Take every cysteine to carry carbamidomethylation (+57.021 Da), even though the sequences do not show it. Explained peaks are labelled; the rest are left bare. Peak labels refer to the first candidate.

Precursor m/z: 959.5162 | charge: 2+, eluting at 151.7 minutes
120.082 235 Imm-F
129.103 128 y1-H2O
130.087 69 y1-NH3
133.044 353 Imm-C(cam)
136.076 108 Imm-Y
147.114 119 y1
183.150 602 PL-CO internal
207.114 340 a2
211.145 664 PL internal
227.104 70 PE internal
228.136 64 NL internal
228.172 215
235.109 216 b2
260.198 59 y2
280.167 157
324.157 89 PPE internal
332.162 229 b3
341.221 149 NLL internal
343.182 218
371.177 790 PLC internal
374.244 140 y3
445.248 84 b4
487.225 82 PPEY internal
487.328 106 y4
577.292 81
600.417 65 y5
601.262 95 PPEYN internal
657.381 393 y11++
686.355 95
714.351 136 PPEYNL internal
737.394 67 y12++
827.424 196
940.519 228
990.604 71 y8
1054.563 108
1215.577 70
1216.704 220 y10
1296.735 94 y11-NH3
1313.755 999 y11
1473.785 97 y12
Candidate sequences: {"SFPLCPPEYNLLINLK": "99%"}
Formula: C90H140N20O24S
Precursor mass error: +5.6 ppm
Matched intensity: 84%
Protein: M-AAA protease subunit (CAALFM_C200700WA, Q5AD10)
Position in protein: 133-148
Species: Candida albicans
Stretches of unproven order: S1-F2, P7-E8, Y9-L11

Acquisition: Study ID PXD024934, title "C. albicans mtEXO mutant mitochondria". Sample organism: Candida albicans. Conditions of this sample: material: isolated mitochondria; extract: FASP trypsin digest. Digestion protease: trypsin. The measurements used LTQ Orbitrap Elite as the mass spectrometer and HCD for fragmentation.